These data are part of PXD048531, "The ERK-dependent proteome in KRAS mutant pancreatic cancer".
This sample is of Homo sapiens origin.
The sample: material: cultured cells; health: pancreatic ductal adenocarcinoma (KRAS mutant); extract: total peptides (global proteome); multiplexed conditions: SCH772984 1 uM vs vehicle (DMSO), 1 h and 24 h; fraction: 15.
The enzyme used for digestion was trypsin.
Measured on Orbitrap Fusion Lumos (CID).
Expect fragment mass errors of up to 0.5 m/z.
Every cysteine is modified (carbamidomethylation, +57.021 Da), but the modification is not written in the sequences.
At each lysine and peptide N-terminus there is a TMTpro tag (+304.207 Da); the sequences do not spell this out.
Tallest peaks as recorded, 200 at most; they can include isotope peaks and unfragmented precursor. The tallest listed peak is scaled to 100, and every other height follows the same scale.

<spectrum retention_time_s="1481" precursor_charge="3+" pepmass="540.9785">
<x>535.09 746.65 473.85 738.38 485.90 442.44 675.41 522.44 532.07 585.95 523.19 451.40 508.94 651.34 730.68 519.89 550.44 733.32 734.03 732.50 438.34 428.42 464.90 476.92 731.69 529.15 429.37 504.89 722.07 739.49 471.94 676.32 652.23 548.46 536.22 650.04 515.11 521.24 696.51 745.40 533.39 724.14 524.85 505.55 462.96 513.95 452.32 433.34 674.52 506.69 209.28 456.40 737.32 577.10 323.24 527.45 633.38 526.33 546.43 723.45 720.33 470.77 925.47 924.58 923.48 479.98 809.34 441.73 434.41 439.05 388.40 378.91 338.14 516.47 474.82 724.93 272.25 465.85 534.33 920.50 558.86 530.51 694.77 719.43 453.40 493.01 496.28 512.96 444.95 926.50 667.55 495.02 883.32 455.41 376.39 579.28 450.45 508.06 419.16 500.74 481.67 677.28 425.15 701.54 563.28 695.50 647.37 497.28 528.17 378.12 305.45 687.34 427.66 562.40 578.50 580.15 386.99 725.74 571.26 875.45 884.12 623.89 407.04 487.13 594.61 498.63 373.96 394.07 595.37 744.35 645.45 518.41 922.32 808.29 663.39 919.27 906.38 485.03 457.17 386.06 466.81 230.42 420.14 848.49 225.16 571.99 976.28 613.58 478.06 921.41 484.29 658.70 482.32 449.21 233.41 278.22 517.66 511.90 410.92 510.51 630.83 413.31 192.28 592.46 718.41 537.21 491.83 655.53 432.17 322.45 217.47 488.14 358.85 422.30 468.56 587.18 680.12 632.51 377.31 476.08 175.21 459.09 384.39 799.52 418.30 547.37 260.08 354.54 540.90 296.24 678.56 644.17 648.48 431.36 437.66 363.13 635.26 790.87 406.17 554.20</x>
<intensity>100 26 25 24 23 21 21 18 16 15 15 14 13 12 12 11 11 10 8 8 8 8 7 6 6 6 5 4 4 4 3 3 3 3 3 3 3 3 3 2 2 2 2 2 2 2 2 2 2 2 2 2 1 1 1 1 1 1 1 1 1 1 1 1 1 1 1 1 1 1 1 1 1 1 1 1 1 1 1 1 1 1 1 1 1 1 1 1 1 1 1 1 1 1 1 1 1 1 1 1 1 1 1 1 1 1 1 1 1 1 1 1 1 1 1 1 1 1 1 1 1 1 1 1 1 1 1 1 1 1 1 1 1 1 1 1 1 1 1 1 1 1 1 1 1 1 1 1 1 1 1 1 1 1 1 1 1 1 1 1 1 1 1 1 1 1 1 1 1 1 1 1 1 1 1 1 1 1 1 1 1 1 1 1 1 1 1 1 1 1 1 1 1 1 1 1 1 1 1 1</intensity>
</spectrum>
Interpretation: AGIEAHSEAK [99%]
Mods: only the fixed ones
Chemical formula: C58[13C]14H119N15[15N]4O22
Precursor mass error: +0.5 ppm
Share of listed intensity explained: 57%
Protein: Calcium uniporter regulatory subunit MCUb, mitochondrial (MCUB, Q9NWR8)
Protein's organism: Homo sapiens
Precursor neutral mass: 1619.914 Da
Identified fragments: 438.34: y5^2, 442.44: b6^2, 451.40: y1, 452.32: y1 iso1, 464.90: y6-18^2, 473.85: y6^2, 476.92: b7-18^2, 485.90: b7^2, 522.44: y2, 535.09: prec-18^3, 550.44: b8^2, 585.95: b9^2 or y8-18^2, 651.34: y3, 652.23: y3 iso1, 675.41: b4, 676.32: b4 iso1, 738.38: y4, 739.49: y4 iso1, 746.65: b5